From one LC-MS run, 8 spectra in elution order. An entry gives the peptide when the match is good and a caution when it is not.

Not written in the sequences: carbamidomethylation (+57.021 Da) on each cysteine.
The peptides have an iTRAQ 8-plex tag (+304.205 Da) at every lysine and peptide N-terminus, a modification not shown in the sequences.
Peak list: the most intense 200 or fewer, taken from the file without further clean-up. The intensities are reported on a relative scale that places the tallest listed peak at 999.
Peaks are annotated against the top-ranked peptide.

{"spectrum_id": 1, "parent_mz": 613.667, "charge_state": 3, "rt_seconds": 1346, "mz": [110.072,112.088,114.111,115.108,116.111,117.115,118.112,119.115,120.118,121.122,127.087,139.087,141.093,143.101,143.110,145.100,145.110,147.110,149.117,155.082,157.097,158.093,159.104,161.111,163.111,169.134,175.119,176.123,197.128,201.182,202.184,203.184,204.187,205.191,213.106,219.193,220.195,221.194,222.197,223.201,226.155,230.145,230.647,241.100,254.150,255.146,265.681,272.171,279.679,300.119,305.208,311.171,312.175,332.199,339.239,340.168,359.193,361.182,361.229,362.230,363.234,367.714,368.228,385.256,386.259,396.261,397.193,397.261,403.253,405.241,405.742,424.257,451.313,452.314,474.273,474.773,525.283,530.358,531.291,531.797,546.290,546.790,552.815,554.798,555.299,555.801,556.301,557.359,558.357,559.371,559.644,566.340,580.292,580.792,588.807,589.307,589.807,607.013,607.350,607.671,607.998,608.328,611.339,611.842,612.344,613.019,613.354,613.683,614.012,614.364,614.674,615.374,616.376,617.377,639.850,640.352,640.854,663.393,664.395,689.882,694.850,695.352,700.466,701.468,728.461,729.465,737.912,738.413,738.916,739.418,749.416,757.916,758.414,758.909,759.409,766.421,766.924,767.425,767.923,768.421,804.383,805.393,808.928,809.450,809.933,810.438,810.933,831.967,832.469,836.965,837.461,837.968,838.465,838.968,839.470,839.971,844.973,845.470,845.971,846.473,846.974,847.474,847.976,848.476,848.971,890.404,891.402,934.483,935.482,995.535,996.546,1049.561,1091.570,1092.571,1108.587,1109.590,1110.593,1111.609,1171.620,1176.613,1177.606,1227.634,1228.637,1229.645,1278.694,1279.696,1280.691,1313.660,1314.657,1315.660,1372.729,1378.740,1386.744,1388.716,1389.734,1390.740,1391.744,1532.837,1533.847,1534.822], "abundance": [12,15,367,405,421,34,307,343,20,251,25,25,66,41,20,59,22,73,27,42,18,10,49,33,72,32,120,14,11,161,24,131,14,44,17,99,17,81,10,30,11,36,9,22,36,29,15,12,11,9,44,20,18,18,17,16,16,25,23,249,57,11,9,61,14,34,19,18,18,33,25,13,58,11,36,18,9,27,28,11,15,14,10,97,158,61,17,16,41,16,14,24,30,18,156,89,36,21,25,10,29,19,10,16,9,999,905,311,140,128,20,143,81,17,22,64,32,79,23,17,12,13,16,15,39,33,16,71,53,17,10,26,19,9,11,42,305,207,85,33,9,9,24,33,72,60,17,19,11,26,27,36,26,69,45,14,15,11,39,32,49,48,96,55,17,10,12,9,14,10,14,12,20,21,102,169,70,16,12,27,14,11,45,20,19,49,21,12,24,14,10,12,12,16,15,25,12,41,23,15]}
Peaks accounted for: {"451.313": "y1", "566.340": "y2", "663.393": "y3", "332.199": "y3++", "367.714": "b3++", "474.273": "b5++", "531.291": "b6++", "1176.613": "b7", "588.807": "b7++", "694.850": "b9++", "557.359": "b2-NH3", "580.292": "b7-NH3++", "607.671": "precursor-H2O+++", "607.998": "precursor-NH3+++", "112.088": "immonium R-NH3", "305.208": "whole tag", "114.111": "tag reporter", "115.108": "tag reporter", "116.111": "tag reporter", "117.115": "tag reporter", "118.112": "tag reporter", "119.115": "tag reporter", "120.118": "tag reporter", "121.122": "tag reporter", "452.314": "y1 iso1", "474.773": "b5++ iso1", "531.797": "b6++ iso1", "580.792": "b7-NH3++ iso1", "589.307": "b7++ iso1", "589.807": "b7++ iso2", "608.328": "precursor-NH3+++ iso1", "664.395": "y3 iso1", "695.352": "b9++ iso1", "1177.606": "b7 iso1"}
Potential peptides:
* RLCVNNDPDK (long shot, 35%)

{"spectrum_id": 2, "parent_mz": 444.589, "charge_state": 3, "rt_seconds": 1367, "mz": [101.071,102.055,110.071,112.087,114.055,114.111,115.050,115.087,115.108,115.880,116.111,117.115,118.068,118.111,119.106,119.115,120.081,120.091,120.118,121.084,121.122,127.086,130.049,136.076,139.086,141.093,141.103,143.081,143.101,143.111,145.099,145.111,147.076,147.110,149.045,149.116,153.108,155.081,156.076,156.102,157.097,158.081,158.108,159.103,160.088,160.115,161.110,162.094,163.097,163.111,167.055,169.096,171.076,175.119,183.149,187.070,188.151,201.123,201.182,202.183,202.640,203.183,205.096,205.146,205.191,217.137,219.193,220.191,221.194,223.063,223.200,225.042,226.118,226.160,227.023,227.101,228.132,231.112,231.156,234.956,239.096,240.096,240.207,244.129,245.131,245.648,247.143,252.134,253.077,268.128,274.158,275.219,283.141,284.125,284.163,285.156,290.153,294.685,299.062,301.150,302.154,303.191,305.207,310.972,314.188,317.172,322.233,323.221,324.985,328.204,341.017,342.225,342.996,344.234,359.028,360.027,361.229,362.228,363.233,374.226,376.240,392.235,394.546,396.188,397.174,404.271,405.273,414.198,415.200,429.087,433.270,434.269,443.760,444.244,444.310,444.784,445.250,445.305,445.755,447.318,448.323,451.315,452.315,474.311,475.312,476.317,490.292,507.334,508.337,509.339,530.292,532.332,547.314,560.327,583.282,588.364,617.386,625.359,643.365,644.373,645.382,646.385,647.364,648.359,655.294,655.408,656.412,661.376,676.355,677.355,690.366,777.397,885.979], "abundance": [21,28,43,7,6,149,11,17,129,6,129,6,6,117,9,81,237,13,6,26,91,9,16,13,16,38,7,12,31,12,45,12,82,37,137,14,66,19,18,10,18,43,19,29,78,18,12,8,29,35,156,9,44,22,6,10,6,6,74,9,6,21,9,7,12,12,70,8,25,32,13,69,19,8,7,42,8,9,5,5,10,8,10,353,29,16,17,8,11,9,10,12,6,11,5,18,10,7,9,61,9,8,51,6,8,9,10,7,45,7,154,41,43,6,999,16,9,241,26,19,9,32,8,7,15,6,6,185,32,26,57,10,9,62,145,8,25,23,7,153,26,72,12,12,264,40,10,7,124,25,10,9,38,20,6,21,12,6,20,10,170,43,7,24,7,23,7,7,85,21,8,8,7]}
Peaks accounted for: {"451.315": "y1", "226.160": "y1++", "508.337": "y2", "655.408": "y3", "328.204": "y3++", "433.270": "b1", "490.292": "b2", "547.314": "b3", "676.355": "b4", "530.292": "b3-NH3", "405.273": "a1", "648.359": "a4", "101.071": "immonium Q", "102.055": "immonium E", "114.111": "tag reporter", "115.108": "tag reporter", "116.111": "tag reporter", "117.115": "tag reporter", "118.111": "tag reporter", "119.106": "tag reporter", "119.115": "tag reporter", "120.118": "tag reporter", "121.122": "tag reporter", "434.269": "b1 iso1", "452.315": "y1 iso1", "509.339": "y2 iso1", "656.412": "y3 iso1", "677.355": "b4 iso1"}
Potential peptides:
* QGGEFGK selected as M+1 (very likely, 85%)
Bonds covered: 6 of 6
Protein: Major facilitator superfamily associated domain-containing protein (C7M84_001286, A0A423TU78)
Protein positions: 287-293
Species: Penaeus vannamei

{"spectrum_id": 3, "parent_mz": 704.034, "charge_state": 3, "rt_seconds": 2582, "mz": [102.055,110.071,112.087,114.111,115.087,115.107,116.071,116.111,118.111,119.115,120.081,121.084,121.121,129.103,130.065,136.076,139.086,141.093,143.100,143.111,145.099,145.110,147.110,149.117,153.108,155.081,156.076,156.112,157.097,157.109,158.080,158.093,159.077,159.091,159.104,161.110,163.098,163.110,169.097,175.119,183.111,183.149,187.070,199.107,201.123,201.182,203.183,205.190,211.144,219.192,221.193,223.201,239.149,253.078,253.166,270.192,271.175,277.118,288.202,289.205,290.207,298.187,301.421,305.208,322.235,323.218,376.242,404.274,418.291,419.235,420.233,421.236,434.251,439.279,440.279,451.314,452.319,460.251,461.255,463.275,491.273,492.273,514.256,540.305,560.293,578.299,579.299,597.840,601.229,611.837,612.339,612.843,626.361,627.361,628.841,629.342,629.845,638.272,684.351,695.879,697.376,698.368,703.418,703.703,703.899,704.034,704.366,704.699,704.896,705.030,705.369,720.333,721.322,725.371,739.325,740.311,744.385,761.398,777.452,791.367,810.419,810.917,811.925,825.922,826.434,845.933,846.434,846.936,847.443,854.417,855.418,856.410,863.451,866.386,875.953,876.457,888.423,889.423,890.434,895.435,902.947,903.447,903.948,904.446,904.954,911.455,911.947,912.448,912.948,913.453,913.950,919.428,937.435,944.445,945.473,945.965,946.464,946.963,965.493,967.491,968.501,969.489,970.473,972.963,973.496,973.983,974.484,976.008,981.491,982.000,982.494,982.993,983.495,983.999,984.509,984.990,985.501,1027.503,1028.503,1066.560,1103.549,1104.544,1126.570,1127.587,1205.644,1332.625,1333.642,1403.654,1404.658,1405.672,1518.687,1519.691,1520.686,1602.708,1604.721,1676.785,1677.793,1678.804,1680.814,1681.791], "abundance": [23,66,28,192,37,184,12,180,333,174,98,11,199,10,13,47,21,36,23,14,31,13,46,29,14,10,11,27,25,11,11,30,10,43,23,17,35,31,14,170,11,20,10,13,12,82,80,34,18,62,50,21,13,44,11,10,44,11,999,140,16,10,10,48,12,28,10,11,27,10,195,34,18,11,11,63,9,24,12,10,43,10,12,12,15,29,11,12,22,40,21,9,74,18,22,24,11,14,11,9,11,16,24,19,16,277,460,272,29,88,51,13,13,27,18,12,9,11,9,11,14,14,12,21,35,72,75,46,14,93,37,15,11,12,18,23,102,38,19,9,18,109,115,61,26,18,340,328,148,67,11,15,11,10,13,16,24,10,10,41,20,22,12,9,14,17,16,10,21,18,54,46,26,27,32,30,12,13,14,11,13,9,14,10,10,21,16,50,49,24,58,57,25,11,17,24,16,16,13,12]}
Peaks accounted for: {"175.119": "y1", "288.202": "y2", "460.251": "y4", "720.333": "y6", "791.367": "y7", "888.423": "y8", "628.841": "y11++", "810.419": "y14++", "845.933": "y15++", "420.233": "b1", "491.273": "b2", "578.299": "b3", "725.371": "b4", "854.417": "b5", "967.491": "b6", "1066.560": "b7", "611.837": "b8++", "695.879": "b10++", "761.398": "b11++", "825.922": "b12++", "911.947": "b14++", "157.109": "y1-H2O", "158.093": "y1-NH3", "270.192": "y2-H2O", "271.175": "y2-NH3", "1027.503": "y9-NH3", "514.256": "y9-NH3++", "1126.570": "y10-NH3", "684.351": "y12-H2O++", "560.293": "b3-H2O", "1205.644": "b8-NH3", "902.947": "b14-H2O++", "903.447": "b14-NH3++", "463.275": "a2", "697.376": "a4", "698.368": "precursor-NH3+++", "704.034": "precursor+++", "159.077": "internal AS", "169.097": "internal PA", "187.070": "internal EG", "277.118": "internal FE", "601.229": "internal PAMEGD", "102.055": "immonium E", "112.087": "immonium R-NH3", "114.111": "tag reporter", "115.107": "tag reporter", "116.111": "tag reporter", "118.111": "tag reporter", "119.115": "tag reporter", "121.121": "tag reporter", "289.205": "y2 iso1", "290.207": "y2 iso2", "421.236": "b1 iso1", "461.255": "y4 iso1", "492.273": "b2 iso1", "579.299": "b3 iso1", "612.339": "b8++ iso1", "612.843": "b8++ iso2", "629.342": "y11++ iso1", "629.845": "y11++ iso2", "704.366": "precursor+++ iso1", "704.699": "precursor+++ iso2", "705.030": "precursor+++ iso3", "810.917": "y14++ iso1", "846.434": "y15++ iso1", "846.936": "y15++ iso2", "847.443": "y15++ iso3", "855.418": "b5 iso1", "889.423": "y8 iso1", "890.434": "y8 iso2", "903.948": "b14-NH3++ iso1", "904.446": "b14-NH3++ iso2", "904.954": "b14-NH3++ iso3", "912.448": "b14++ iso1", "912.948": "b14++ iso2", "913.453": "b14++ iso3", "968.501": "b6 iso1", "1028.503": "y9-NH3 iso1"}
Potential peptides:
* DASFEIVRPAMEGDLR (near certain, 99%)
Bonds covered: 14 of 15

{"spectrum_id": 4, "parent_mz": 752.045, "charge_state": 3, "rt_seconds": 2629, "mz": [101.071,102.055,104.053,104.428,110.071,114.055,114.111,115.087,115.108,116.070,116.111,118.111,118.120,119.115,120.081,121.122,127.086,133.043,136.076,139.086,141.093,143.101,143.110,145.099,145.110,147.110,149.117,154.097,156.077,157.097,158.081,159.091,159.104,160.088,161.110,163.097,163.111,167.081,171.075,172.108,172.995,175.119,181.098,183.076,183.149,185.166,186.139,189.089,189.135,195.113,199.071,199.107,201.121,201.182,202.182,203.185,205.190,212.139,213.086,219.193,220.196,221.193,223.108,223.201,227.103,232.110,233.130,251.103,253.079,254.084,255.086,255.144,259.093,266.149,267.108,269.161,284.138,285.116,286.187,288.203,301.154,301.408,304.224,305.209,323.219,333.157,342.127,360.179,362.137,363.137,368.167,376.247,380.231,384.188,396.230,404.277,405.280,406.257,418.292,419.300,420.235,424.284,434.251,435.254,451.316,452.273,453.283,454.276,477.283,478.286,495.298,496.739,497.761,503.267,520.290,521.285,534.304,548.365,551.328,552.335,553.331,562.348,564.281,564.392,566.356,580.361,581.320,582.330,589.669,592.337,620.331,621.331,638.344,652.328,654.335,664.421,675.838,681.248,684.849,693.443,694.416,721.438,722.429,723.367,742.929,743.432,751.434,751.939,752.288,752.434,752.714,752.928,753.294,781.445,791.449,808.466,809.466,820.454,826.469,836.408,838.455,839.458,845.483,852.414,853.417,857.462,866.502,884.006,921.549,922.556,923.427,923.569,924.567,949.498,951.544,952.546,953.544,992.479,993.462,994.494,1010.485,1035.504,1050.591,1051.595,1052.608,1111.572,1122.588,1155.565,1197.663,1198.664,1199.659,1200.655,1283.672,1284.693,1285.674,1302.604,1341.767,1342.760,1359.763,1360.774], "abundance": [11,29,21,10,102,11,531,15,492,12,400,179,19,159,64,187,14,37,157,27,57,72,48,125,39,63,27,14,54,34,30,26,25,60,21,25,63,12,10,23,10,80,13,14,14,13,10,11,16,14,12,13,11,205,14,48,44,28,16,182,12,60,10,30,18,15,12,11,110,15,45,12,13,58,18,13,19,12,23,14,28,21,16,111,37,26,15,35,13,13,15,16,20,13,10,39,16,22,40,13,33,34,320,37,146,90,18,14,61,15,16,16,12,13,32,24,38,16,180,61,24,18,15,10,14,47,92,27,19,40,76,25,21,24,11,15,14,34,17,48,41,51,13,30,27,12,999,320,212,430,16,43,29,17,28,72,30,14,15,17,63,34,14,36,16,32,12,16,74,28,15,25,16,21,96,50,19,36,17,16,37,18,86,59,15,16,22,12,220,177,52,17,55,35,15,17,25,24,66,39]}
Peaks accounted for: {"451.316": "y1", "580.361": "y2", "693.443": "y3", "406.257": "b1", "521.285": "b2", "652.328": "b3", "723.367": "b4", "852.414": "b5", "923.427": "b6", "1010.485": "b7", "1302.604": "b9", "562.348": "y2-H2O", "503.267": "b2-H2O", "992.479": "b7-H2O", "102.055": "immonium E", "104.053": "immonium M", "133.043": "immonium C(cam)", "136.076": "immonium Y", "114.111": "tag reporter", "115.108": "tag reporter", "116.111": "tag reporter", "118.111": "tag reporter", "118.120": "tag reporter", "119.115": "tag reporter", "121.122": "tag reporter", "853.417": "b5 iso1"}
Potential peptides:
* TDMAEASYECVLEK (very likely, 90%)
Bonds covered: 11 of 13
Protein: Cofilin/actin-depolymerizing factor (C7M84_014722, A0A3R7Q305)
Protein positions: 128-141
Species: Penaeus vannamei

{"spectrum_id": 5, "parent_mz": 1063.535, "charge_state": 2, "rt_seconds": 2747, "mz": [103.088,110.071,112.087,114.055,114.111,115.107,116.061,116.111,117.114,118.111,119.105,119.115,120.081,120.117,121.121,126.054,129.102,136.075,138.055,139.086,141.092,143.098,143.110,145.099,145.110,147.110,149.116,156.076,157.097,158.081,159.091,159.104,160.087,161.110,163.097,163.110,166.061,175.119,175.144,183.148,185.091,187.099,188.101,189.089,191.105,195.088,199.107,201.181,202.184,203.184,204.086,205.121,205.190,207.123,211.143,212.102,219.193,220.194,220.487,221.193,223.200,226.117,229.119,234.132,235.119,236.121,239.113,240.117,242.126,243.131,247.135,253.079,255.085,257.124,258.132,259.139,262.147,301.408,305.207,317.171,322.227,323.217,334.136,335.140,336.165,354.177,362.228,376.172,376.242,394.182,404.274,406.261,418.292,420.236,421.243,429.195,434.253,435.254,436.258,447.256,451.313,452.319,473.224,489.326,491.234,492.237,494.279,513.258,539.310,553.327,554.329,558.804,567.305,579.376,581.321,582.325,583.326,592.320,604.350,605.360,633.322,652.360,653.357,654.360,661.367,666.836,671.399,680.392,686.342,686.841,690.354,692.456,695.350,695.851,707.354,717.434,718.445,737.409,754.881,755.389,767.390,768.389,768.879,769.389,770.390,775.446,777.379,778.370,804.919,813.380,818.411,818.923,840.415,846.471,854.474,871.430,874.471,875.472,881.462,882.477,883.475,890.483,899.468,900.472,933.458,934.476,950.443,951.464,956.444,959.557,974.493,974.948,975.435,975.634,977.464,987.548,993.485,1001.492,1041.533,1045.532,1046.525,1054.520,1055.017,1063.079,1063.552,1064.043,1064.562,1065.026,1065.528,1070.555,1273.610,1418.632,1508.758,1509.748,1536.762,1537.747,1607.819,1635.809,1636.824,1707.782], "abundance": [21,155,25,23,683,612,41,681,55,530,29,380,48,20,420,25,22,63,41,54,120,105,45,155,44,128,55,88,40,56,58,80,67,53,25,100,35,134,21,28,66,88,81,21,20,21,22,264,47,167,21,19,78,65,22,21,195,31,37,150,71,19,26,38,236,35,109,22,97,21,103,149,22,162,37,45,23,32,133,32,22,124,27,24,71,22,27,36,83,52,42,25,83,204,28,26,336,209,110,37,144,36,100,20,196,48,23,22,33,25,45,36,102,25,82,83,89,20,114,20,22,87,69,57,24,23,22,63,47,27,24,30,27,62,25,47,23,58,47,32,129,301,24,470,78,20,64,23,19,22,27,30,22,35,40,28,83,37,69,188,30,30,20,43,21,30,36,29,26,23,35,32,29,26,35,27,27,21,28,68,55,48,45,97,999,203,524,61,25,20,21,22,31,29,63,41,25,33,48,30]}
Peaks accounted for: {"156.076": "y1", "257.124": "y2", "394.182": "y3", "491.234": "y4", "420.236": "b1", "567.305": "b2", "680.392": "b3", "737.409": "b4", "874.471": "b5", "987.548": "b6", "666.836": "b9++", "695.350": "b10++", "1536.762": "b11", "768.879": "b11++", "1635.809": "b12", "818.411": "b12++", "239.113": "y2-H2O", "376.172": "y3-H2O", "473.224": "y4-H2O", "686.342": "b10-H2O++", "539.310": "a2", "846.471": "a5", "959.557": "a6", "1508.758": "a11", "1054.520": "precursor-H2O++", "110.071": "immonium H", "114.111": "tag reporter", "115.107": "tag reporter", "116.111": "tag reporter", "117.114": "tag reporter", "118.111": "tag reporter", "119.105": "tag reporter", "119.115": "tag reporter", "120.117": "tag reporter", "121.121": "tag reporter", "240.117": "y2-H2O iso1", "421.243": "b1 iso1", "492.237": "y4 iso1", "686.841": "b10-H2O++ iso1", "875.472": "b5 iso1", "1055.017": "precursor-H2O++ iso1", "1636.824": "b12 iso1"}
Potential peptides:
* DFIGHLEESGFVPHTH (near certain, 99%)
Bonds covered: 13 of 15
Protein: Transmembrane 9 superfamily member (C7M84_015970, A0A3R7LXS3)
Protein positions: 143-158
Species: Penaeus vannamei

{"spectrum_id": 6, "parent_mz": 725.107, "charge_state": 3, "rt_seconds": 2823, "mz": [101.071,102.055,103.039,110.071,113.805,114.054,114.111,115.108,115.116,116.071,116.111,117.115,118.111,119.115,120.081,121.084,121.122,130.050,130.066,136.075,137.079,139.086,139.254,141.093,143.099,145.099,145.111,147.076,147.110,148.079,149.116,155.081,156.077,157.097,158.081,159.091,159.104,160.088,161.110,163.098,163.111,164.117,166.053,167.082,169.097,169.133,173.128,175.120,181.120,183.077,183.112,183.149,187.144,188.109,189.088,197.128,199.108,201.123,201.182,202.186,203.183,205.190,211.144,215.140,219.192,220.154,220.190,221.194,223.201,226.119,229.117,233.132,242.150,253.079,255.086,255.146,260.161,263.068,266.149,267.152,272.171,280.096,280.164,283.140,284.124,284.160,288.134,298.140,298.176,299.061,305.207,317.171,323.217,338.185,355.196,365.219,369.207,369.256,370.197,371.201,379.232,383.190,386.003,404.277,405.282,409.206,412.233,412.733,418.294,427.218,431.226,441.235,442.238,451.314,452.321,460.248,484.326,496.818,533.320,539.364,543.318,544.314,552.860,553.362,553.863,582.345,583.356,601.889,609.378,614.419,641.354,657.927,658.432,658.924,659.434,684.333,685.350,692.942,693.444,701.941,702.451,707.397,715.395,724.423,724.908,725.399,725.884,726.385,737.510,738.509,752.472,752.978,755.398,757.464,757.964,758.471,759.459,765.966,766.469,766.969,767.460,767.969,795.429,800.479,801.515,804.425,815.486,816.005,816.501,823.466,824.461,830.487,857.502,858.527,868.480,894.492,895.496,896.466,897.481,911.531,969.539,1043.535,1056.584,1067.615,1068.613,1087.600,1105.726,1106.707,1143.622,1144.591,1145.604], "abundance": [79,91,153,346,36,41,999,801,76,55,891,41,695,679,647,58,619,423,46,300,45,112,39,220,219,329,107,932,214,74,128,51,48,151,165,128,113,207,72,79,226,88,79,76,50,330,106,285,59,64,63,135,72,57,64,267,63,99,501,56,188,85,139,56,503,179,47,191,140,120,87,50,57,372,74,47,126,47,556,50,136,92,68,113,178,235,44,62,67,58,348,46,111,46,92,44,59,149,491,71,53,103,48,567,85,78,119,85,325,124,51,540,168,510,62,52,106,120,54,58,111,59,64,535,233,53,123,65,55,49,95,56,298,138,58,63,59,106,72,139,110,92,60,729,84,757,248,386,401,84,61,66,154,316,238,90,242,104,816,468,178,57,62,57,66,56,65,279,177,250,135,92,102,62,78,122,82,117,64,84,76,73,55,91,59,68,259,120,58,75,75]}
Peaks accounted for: {"147.076": "y1", "260.161": "y2", "543.318": "y5", "737.510": "b1", "369.256": "b1++", "496.818": "b4++", "1105.726": "b5", "553.362": "b5++", "601.889": "b6++", "658.432": "b7++", "701.941": "b8++", "766.469": "b9++", "816.005": "b10++", "130.050": "y1-NH3", "242.150": "y2-H2O", "692.942": "b8-H2O++", "757.464": "b9-H2O++", "266.149": "internal PVS-H2O", "280.164": "internal PLS-H2O", "284.160": "internal PVS", "298.176": "internal PLS", "427.218": "internal PLSE", "101.071": "immonium Q", "102.055": "immonium E", "114.111": "tag reporter", "115.108": "tag reporter", "115.116": "tag reporter", "116.111": "tag reporter", "117.115": "tag reporter", "118.111": "tag reporter", "119.115": "tag reporter", "121.122": "tag reporter", "148.079": "y1 iso1", "267.152": "internal PVS-H2O iso1", "553.863": "b5++ iso1", "693.444": "b8-H2O++ iso1", "738.509": "b1 iso1", "757.964": "b9-H2O++ iso1", "758.471": "b9-H2O++ iso2", "766.969": "b9++ iso1", "816.501": "b10++ iso1"}
Potential peptides:
* KPSALPLSEVPVSIQ (near certain, 99%)
Bonds covered: 10 of 14
Protein: SHSP domain-containing protein (C7M84_019848, A0A3R7NMZ6)
Protein positions: 348-362
Species: Penaeus vannamei

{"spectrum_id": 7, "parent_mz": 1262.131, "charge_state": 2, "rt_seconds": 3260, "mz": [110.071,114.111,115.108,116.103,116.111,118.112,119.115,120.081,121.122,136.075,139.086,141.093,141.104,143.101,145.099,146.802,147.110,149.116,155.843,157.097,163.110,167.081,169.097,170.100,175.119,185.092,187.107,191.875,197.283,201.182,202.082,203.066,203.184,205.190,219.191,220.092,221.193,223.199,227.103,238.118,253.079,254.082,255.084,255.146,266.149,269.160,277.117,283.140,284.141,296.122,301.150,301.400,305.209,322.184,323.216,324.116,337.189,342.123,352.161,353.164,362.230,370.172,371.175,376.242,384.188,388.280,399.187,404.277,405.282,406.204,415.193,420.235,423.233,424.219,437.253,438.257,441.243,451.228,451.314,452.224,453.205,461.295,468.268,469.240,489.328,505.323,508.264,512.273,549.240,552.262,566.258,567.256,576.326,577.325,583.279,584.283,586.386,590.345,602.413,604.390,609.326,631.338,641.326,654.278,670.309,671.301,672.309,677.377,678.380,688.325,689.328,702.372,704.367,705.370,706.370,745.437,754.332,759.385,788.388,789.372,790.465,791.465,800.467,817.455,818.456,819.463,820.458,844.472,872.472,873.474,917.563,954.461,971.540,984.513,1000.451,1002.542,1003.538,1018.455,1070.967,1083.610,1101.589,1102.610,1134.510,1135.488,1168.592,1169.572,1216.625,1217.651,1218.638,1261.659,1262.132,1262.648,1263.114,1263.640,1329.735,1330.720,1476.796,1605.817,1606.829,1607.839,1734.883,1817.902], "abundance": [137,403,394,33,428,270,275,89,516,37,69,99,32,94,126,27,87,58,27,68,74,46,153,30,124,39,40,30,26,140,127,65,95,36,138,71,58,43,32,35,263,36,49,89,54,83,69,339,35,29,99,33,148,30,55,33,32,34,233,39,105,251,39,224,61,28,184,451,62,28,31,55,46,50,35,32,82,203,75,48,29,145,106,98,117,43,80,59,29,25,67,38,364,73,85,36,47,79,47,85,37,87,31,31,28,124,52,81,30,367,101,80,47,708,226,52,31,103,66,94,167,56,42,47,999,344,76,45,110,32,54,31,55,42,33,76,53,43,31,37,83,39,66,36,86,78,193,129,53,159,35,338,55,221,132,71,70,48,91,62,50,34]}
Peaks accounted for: {"220.092": "y2", "688.325": "y7", "789.372": "y8", "404.277": "b1", "461.295": "b2", "576.326": "b3", "705.370": "b4", "818.456": "b5", "1002.542": "b7", "1101.589": "b8", "1216.625": "b9", "1329.735": "b10", "1476.796": "b11", "1605.817": "b12", "1734.883": "b13", "202.082": "y2-H2O", "203.066": "y2-NH3", "301.150": "y3-H2O", "670.309": "y7-H2O", "671.301": "y7-NH3", "984.513": "b7-H2O", "1083.610": "b8-H2O", "1817.902": "b14-H2O", "677.377": "a4", "790.465": "a5", "283.140": "internal PAN", "370.172": "internal PANS", "384.188": "internal TPAN", "399.187": "internal PSVD", "415.193": "internal NSVN", "469.240": "internal PANSV", "512.273": "internal PSVDL", "583.279": "internal PANSVN", "114.111": "tag reporter", "115.108": "tag reporter", "116.103": "tag reporter", "116.111": "tag reporter", "118.112": "tag reporter", "119.115": "tag reporter", "121.122": "tag reporter", "284.141": "internal PAN iso1", "371.175": "internal PANS iso1", "405.282": "b1 iso1", "577.325": "b3 iso1", "584.283": "internal PANSVN iso1", "672.309": "y7-NH3 iso1", "678.380": "a4 iso1", "689.328": "y7 iso1", "706.370": "b4 iso1", "791.465": "a5 iso1", "819.463": "b5 iso1", "1003.538": "b7 iso1", "1606.829": "b12 iso1", "1607.839": "b12 iso2"}
Potential peptides:
* VGDEIPSVDLFEETPANSVNS (near certain, 99%)
Bonds covered: 14 of 20
Protein: Peroxiredoxin-5 (C7M84_006671, A0A423TEB0)
Protein positions: 36-56
Species: Penaeus vannamei

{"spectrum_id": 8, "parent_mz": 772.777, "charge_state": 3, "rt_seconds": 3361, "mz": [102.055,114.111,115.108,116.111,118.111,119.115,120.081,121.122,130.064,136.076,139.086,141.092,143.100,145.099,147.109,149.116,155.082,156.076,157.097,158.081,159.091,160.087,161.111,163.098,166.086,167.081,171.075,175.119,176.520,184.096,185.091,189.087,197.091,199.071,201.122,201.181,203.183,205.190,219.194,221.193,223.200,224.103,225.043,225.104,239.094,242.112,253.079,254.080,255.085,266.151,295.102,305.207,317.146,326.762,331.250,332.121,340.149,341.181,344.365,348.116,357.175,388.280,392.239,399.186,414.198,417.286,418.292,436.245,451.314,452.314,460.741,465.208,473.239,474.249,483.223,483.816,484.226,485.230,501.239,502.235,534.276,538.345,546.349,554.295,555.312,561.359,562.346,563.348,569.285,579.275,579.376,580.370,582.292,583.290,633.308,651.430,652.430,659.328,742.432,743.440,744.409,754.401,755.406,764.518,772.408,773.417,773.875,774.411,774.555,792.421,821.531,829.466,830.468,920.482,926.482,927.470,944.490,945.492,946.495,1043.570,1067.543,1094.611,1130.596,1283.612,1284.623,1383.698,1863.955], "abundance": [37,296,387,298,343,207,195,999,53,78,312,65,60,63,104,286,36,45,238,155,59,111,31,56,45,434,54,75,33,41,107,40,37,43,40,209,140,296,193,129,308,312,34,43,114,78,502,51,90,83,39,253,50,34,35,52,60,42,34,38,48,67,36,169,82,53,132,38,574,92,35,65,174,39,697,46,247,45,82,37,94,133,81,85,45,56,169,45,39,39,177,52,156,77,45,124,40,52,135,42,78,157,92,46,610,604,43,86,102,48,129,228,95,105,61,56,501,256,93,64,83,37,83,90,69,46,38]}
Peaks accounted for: {"451.314": "y1", "538.345": "y2", "651.430": "y3", "764.518": "y4", "821.531": "y5", "418.292": "b1", "546.349": "b2", "792.421": "b4", "1067.543": "b6", "1283.612": "b8", "102.055": "immonium E", "305.207": "whole tag", "114.111": "tag reporter", "115.108": "tag reporter", "116.111": "tag reporter", "118.111": "tag reporter", "119.115": "tag reporter", "121.122": "tag reporter", "452.314": "y1 iso1", "652.430": "y3 iso1", "1284.623": "b8 iso1"}
Potential peptides:
* IQMDQFSEVLGIISK (very likely, 90%)
Bonds covered: 10 of 14
Protein: Signal recognition particle subunit SRP72 (C7M84_012290, A0A3R7M1W0)
Protein positions: 54-68
Species: Penaeus vannamei

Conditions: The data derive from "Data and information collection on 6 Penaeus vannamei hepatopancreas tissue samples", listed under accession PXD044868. The biological source of the sample is Penaeus vannamei. The sample: material: hepatopancreas; treatment: white spot syndrome virus infection; time: 12 h post infection. For digestion, trypsin was used. Acquisition was done on Q Exactive HF.